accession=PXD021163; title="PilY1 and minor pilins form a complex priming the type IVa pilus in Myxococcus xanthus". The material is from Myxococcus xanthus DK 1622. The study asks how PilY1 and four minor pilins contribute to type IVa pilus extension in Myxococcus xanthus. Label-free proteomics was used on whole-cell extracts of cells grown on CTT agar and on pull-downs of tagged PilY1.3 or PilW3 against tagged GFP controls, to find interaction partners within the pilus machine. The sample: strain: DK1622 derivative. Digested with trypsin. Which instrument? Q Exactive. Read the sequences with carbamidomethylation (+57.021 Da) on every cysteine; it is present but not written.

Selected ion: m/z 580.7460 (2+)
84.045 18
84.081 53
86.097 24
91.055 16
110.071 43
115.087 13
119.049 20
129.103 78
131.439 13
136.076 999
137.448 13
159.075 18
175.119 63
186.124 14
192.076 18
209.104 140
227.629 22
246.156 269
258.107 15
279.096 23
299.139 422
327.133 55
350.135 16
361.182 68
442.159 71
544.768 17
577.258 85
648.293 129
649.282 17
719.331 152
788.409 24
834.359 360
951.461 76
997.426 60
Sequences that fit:
  YYDAATDDAR (99%)
Modifications: none
Monoisotopic mass: 1159.4782 Da
Precursor error: -0.6 ppm
Cleavages seen: 8 of 9
From protein: Glycerol-3-phosphate dehydrogenase (glpD, Q1CVY1)
Species: Myxococcus xanthus
Neutral mass: 1159.477 Da
Ion assignments: 136.076 [imm. Y], 299.139 [a2], 834.359 [y8], 246.156 [y2], 719.331 [y7], 648.293 [y6], 577.258 [y5], 442.159 [b3], 361.182 [y3], 175.119 [y1], 997.426 [y9], 327.133 [b2], 279.096 [int. YD], 350.135 [int. YDA], 258.107 [int. DAA]